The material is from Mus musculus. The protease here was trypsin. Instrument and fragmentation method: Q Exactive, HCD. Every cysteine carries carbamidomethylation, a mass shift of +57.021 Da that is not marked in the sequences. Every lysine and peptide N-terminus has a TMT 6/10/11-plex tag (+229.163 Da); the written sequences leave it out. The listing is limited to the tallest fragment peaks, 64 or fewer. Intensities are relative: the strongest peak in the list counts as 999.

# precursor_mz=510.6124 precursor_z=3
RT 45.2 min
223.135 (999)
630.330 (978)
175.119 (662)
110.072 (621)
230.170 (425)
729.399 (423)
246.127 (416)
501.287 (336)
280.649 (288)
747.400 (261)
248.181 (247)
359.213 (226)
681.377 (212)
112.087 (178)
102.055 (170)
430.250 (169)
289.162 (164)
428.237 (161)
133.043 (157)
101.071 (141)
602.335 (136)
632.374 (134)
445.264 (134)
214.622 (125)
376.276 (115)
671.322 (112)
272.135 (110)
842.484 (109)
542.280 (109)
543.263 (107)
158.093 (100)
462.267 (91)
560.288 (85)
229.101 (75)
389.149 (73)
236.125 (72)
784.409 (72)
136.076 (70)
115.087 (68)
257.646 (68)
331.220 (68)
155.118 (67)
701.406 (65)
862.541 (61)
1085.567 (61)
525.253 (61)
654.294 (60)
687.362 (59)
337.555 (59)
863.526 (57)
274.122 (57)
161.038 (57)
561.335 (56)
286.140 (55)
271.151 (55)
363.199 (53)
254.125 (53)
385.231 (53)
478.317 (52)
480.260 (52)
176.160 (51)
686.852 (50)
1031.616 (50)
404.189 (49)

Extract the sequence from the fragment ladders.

The precursor at m/z 510.6124 with charge 3+ has a neutral mass of 1528.815 Da.

y fragments, read from the C-terminus, starting with one water and one proton (19.018):
y1 175.119: +156.101 = R
y2 331.220: +156.101 = R
y3 445.264: +114.044 = N
y4 560.288: +115.024 = a gap consistent with D
Whole peptide (MH+) minus the last y ion: 969.53 = a gap (residues unknown)

b ladder (N-terminus first), start = proton (1.007):
b1 359.213: +358.206 = E with the terminal +229.16
b2 430.250: +71.037 = A
b3 501.287: +71.037 = A
b4 630.330: +129.043 = E
b5 729.399: +99.069 = V
b6 842.484: +113.085 = L/I
b8 1085.567: +243.083 = a gap that fits D + Q, or E + N, or G + W (order open)
MH+ less water exceeds the last b ion by 426.25, corresponding to a gap (residues unknown)

From b 842.484, y 560.288 and the neutral mass: 128.06 = Q

Reading, N- to C-terminus: EAAEVLQ[gap 115.024]NRR (unresolved stretches are given as masses). L is written for L/I.

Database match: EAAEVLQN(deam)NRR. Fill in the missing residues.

Gap 115.024 -> N(deam) (115.027)
Whole peptide: calculated 1528.816 Da, measured 1528.815.

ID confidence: 0.99
Peak identities: 101.071 imm Q | 102.055 imm E | 112.087 imm R-NH3 | 158.093 y1-NH3 | 175.119 y1 | 214.622 y3-NH3++ | 223.135 y3++ | 230.170 cleaved tag | 271.151 int NR | 272.135 y4-NH3++ | 280.649 y4++ | 331.220 y2 | 359.213 b1 | 428.237 y3-NH3 | 430.250 b2 | 445.264 y3 | 501.287 b3 | 542.280 y9-NH3++ | 543.263 y4-NH3 | 560.288 y4 | 602.335 a4 | 630.330 b4 | 671.322 y5-NH3 | 701.406 a5 | 729.399 b5 | 784.409 y6-NH3 | 842.484 b6 | 1085.567 b8